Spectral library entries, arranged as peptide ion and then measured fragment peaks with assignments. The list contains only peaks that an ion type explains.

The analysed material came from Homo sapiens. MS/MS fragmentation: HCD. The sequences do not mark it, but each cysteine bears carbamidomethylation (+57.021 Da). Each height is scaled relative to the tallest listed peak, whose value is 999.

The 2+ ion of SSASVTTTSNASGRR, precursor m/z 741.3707
BEGIN PEAKS
1. 112.087 = 93 imm. R-NH3
2. 147.077 = 53 a2
3. 157.061 = 67 b2-H2O
4. 159.077 = 41 internal SA
5. 175.072 = 88 b2
6. 175.119 = 270 y1
7. 187.108 = 60 internal SV
8. 201.124 = 38 internal VT
9. 228.098 = 175 b3-H2O
10. 246.109 = 95 b3
11. 315.130 = 306 b4-H2O
12. 333.141 = 175 b4
13. 404.214 = 41 a5
14. 414.198 = 158 b5-H2O
15. 424.723 = 26 y8^2+
16. 432.209 = 47 b5
17. 458.247 = 43 y4-NH3
18. 475.244 = 52 y9^2+
19. 515.248 = 38 b6-H2O
20. 525.768 = 111 y10^2+
21. 533.257 = 44 b6
22. 546.311 = 25 y5
23. 575.303 = 77 y11^2+
24. 618.819 = 199 y12^2+
25. 643.325 = 72 y6-NH3
26. 654.338 = 141 y13^2+
27. 697.855 = 86 y14^2+
28. 730.359 = 146 y7-NH3
29. 732.364 = 999 precursor-H2O^2+
30. 747.385 = 70 y7
31. 831.407 = 194 y8-NH3
32. 848.434 = 91 y8
33. 932.456 = 250 y9-NH3
34. 949.483 = 153 y9
35. 1032.514 = 58 y10-H2O
36. 1033.503 = 617 y10-NH3
37. 1050.531 = 299 y10
38. 1132.571 = 90 y11-NH3
39. 1149.594 = 61 y11
40. 1219.613 = 103 y12-NH3
41. 1307.618 = 204 b14
END PEAKS
Match confidence: secure

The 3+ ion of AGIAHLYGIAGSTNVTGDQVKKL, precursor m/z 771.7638
BEGIN PEAKS
1. 110.073 = 75 imm. H
2. 198.090 = 61 internal TN-H2O
3. 216.101 = 124 internal TN
4. 242.153 = 87 b3
5. 244.096 = 329 internal DQ
6. 246.112 = 142 internal GST
7. 251.154 = 48 internal HL
8. 260.201 = 113 y2
9. 301.118 = 46 internal GDQ
10. 388.297 = 173 y3
11. 400.189 = 54 internal GDQV
12. 402.167 = 65 internal TGDQ
13. 422.257 = 109 a5
14. 444.768 = 70 y8^2+
15. 450.253 = 194 b5
16. 512.790 = 43 b11^2+
17. 535.340 = 74 a6
18. 547.301 = 48 b12-H2O^2+
19. 563.338 = 272 b6
20. 615.429 = 99 y5
21. 713.385 = 73 b15^2+
22. 726.403 = 206 b7
23. 730.460 = 69 y6
24. 783.425 = 343 b8
25. 787.479 = 395 y7
26. 868.517 = 69 a9
27. 870.520 = 63 y8-H2O
28. 888.527 = 999 y8
29. 896.512 = 467 b9
30. 967.549 = 289 b10
31. 987.599 = 201 y9
32. 1024.573 = 183 b11
33. 1084.616 = 67 y10-NH3
34. 1093.594 = 107 b12-H2O
35. 1101.644 = 187 y10
36. 1111.605 = 120 b12
37. 1194.648 = 66 b13-H2O
38. 1202.681 = 85 y11
39. 1326.695 = 108 b14
40. 1346.752 = 64 y13
END PEAKS
Match confidence: secure